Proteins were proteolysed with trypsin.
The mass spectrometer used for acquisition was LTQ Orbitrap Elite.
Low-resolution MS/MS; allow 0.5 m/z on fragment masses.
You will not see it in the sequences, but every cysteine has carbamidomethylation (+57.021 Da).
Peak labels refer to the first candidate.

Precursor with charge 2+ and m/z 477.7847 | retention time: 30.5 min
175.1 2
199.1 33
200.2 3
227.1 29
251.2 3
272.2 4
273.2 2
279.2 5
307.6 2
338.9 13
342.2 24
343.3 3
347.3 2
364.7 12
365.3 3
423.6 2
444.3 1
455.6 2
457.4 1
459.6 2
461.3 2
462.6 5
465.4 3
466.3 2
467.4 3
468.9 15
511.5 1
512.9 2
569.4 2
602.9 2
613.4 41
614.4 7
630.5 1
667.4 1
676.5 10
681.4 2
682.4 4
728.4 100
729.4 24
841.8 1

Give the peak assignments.
175.1 [y1], 613.4 [y5], 728.4 [y6], 364.7 [y6++], 227.1 [b2], 342.2 [b3], 199.1 [a2], 468.9 [parent-H2O++], 614.4 [y5 13C], 729.4 [y6 13C]

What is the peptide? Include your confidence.
LIDPEVLR - very strong, 98%

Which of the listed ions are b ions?
b2 and b3.